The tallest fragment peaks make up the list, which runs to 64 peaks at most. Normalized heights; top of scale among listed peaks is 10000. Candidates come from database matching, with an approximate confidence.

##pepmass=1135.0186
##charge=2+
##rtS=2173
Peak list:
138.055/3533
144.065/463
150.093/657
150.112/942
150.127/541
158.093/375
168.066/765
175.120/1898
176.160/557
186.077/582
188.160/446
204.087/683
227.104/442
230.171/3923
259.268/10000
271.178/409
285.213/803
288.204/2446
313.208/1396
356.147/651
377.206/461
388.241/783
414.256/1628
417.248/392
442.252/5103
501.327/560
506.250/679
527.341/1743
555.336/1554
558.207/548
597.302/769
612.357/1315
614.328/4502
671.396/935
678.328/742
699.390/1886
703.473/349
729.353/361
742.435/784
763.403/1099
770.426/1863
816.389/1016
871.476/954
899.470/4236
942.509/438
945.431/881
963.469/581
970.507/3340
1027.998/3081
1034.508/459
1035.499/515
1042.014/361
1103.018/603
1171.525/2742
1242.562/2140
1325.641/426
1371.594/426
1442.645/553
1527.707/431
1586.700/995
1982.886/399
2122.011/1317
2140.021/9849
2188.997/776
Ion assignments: y1+ (175.120), y2+ (288.204), y3+ (417.248), y5+ (678.328), b1+ (377.206), b2+ (506.250), b7+ (963.469), b8+ (1034.508), y1-NH3+ (158.093), y2-NH3+ (271.178), y5-CH4SO+ (614.328), y6-CH4SO+ (729.353), y7-CH4SO+ (816.389), y8-CH4SO+ (945.431), y10-CH4SO+ (1171.525), y11-CH4SO+ (1242.562), y13-CH4SO+ (1442.645), y15-CH4SO+ (1586.700), b2-CH4SO+ (442.252), b3-CH4SO+ (555.336), b4-CH4SO+ (612.357), b5-CH4SO+ (699.390), b6-CH4SO+ (770.426), b7-CH4SO+ (899.470), b8-CH4SO+ (970.507), b11-CH4SO+ (1325.641), b13-CH4SO+ (1527.707), precursor-CH4SO++ (1103.018), whole tag (230.171)
Suggested sequence: (+229.16)-M(+15.99)EIGSAEAPEESDNM(+15.99)EIR (prob. 0.90)
Explained intensity: 48%
Bonds covered: 8 of 17
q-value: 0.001
Protein: Cell shape-determining protein MreB (mreB, Q01465)

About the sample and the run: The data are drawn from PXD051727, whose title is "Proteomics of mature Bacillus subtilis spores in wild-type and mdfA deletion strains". This sample is of Bacillus subtilis PY79 origin. Conditions of this sample: strain: PY79; material: mature spores; extract: high pH reversed-phase peptide fraction; fraction: 1. The digesting enzyme was trypsin. The mass spectrometer was Orbitrap Fusion.